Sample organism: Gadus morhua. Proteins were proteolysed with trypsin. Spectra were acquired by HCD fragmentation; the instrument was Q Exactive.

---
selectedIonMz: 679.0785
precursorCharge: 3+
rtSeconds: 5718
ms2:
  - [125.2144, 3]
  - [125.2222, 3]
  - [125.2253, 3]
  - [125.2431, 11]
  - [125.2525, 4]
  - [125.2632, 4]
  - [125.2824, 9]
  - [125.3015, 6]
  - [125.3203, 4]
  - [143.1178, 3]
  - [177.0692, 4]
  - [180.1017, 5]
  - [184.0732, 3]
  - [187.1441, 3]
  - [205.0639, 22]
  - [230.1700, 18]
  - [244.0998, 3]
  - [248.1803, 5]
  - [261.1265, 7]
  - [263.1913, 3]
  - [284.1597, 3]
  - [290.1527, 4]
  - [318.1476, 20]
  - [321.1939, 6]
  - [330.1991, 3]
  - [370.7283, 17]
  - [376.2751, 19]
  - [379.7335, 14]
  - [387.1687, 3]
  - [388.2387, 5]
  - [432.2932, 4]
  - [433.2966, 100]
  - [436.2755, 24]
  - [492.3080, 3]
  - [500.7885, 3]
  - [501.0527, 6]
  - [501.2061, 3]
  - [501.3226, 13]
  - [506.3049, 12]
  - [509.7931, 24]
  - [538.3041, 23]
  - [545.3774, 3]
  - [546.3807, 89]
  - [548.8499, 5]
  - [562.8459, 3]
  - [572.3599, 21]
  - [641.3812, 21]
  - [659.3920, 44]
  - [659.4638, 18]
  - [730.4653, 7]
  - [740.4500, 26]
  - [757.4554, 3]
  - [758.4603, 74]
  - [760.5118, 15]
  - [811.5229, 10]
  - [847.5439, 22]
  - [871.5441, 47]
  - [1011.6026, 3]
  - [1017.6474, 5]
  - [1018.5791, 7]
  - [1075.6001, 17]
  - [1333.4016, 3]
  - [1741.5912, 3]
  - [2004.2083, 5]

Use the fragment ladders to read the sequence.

Charge 3+ and m/z 679.0785 put the neutral mass of the precursor at 2034.214 Da.

y fragments, read from the C-terminus, starting with one water and one proton (19.018):
y1 376.2751: +357.2573 = K(+229.16)
y2 433.2966: +57.0215 = G
y3 546.3807: +113.0841 = L/I
y4 659.4638: +113.0831 = L/I
y5 760.5118: +101.0480 = T
y6 847.5439: +87.0321 = S
y8 1017.6474: +170.1035 = a gap (could be A + V, or G + L/I, in either order)
MH+ exceeds the last y ion by 1017.57, corresponding to an open gap

Beginning at a proton (1.007), read the b ions from the N-terminus:
b2 388.2387: +387.2314 = a gap (could be A + S, or G + T, after taking off the terminal +229.16, in either order)
b3 501.3226: +113.0839 = L/I
b4 572.3599: +71.0373 = A
b5 659.3920: +87.0321 = S
b6 758.4603: +99.0683 = V
b7 871.5441: +113.0838 = L/I
b8 1018.5791: +147.0350 = M(+15.99)
b9 1075.6001: +57.0210 = G

The complement of y 847.5439 lies 113.08 from b 1075.6001: L/I

What the steps support is [387.2314]LASVLM(ox)GLSTLLGK(tmt); they leave the rest open. Each L may be isoleucine.

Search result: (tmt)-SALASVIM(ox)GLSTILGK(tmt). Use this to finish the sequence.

387.2314 = (tmt)-SA (calculated 387.232)
The whole peptide comes to 2034.216 Da, against 2034.214 measured.

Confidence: 99%
Peaks accounted for: int. M(ox)G-CO (177.0692), int. M(ox)G (205.0639), intact tag (230.1700), int. IM(ox) (261.1265), int. IM(ox)G (318.1476), y(1) (376.2751), b(2) (388.2387), y(2) (433.2966), b(3) (501.3226), y(3) (546.3807), b(4) (572.3599), b(5)-H2O (641.3812), b(5) (659.3920), y(4) (659.4638), a(6) (730.4653), b(6)-H2O (740.4500), b(6) (758.4603), y(5) (760.5118), y(6) (847.5439), b(7) (871.5441), b(9)-CH4SO (1011.6026), y(8) (1017.6474), b(8) (1018.5791), b(9) (1075.6001)